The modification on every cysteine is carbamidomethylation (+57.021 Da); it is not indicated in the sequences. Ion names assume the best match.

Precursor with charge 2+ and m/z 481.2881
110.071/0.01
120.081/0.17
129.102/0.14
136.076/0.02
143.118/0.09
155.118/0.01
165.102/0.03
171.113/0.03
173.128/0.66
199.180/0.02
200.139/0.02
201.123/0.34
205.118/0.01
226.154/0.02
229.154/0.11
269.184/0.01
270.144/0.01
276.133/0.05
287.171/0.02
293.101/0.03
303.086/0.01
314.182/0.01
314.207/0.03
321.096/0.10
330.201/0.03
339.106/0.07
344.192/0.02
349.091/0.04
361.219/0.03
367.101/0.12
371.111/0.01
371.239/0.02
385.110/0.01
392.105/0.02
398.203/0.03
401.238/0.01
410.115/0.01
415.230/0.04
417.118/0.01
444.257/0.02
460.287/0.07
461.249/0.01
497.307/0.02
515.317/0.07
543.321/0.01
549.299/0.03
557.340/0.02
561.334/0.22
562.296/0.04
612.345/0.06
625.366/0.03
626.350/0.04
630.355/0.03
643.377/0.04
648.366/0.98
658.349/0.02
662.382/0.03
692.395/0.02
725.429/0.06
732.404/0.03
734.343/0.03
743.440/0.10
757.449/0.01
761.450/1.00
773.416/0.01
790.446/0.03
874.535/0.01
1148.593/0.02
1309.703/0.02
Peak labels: 205.118 y2; 361.219 y3; 549.299 y5; 648.366 y6; 761.450 y7; 874.535 y8; 201.123 b2; 314.207 b3; 757.449 b7; 344.192 y3-NH3; 444.257 y4-H2O; 630.355 y6-H2O; 743.440 y7-H2O; 173.128 a2; 401.238 internal-LVST
Best match: SLLVSTRSV
Chance of being right: 98%
Elemental formula: C41H76N12O14 | Calculated monoisotopic mass: 960.5604 Da | Error: +1.3 ppm | Matched intensity: 59% | Protein match: Uncharacterized protein (ERS007739_03771, A0A916LDT6) | Position in protein: 64-72

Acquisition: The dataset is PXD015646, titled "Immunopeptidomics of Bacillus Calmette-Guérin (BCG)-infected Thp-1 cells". Sample details: organism: Homo sapiens infected with Mycobacterium bovis BCG; strain: THP-1; material: macrophage-like cells (PMA-differentiated); treatment: infection with BCG-GFP; extract: HLA class I-bound peptides (W6/32 immunoprecipitation); fraction: pooled odd HPLC fractions. Protease treatment was omitted before the peptides were measured. The instrument used was Orbitrap Fusion Lumos.